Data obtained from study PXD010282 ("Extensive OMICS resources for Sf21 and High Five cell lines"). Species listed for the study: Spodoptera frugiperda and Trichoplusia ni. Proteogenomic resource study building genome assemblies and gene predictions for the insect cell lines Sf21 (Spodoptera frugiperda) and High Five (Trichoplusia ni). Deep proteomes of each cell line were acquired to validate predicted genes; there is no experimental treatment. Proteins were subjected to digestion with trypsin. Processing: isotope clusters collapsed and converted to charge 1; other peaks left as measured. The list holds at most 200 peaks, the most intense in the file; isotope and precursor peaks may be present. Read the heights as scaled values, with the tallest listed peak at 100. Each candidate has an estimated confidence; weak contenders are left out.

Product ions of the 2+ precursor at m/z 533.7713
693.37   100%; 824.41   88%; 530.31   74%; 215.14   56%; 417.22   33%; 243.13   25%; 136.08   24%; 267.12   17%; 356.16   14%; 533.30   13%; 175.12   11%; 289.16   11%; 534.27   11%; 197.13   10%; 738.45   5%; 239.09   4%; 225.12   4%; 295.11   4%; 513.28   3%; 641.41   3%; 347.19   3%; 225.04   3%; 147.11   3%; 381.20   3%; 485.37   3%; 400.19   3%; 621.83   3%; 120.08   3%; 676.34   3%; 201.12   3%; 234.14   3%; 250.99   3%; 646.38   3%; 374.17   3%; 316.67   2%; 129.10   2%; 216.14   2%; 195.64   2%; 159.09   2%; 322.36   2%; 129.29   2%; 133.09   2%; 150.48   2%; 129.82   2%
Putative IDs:
1) ELMYLQNR (99%)
Modifications: none | Molecular formula: C46H75N13O14S | Matched intensity: 83% | Cleavages seen: 6 of 7 | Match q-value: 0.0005 | Taxon: Trichoplusia ni | Neutral mass: 1065.528 Da | Residues whose order the peaks leave open: E1-L2
Ions assigned: 136.08 = imm(Y), 175.12 = y1, 215.14 = a2, 216.14 = a2 iso1, 225.12 = b2-H2O, 243.13 = b2, 267.12 = int. MY-CO, 289.16 = y2, 295.11 = int. MY, 347.19 = y5++, 356.16 = b3-H2O, 374.17 = b3, 400.19 = y3-NH3, 417.22 = y3, 530.31 = y4, 676.34 = y5-NH3, 693.37 = y5, 824.41 = y6